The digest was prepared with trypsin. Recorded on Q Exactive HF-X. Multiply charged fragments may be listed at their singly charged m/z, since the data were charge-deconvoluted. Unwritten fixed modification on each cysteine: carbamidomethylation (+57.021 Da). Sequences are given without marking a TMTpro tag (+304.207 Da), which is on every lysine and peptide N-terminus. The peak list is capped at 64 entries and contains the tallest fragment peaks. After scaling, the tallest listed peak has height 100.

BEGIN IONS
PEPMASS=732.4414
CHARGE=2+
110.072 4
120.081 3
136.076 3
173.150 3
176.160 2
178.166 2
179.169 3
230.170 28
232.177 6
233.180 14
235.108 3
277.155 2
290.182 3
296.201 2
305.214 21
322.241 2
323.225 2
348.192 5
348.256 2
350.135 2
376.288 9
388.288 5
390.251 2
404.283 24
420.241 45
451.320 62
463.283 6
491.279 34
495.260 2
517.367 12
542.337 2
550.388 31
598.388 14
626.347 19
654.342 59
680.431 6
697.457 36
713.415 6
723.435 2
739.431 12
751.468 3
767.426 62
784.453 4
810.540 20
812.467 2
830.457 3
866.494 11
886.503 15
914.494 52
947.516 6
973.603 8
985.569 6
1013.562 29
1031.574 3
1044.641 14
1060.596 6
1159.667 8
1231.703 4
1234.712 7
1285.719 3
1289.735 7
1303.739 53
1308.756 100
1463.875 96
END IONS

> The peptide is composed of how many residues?
Its length is 7 residues.

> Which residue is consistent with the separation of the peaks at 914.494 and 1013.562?
The peaks are 99.068 apart, matching valine (V) with residue mass 99.068.

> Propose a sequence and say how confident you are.
DAYLFVK 99%

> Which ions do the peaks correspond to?
1463.875 → precursor
767.426 → b4
451.320 → y1
654.342 → b3
914.494 → b5
420.241 → b1
697.457 → y3
491.279 → b2
550.388 → y2
1013.562 → b6
305.214 → whole tag
810.540 → y4
626.347 → a3
886.503 → a5
1044.641 → y6
739.431 → a4
973.603 → y5
680.431 → y3-NH3
463.283 → a2
985.569 → a6
348.192 → internal AYL
120.081 → imm(F)
136.076 → imm(Y)
235.108 → internal AY
723.435 → precursor-H2O++
495.260 → internal AYLF
277.155 → internal YL

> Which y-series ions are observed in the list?
y1, y2, y3, y4, y5 and y6.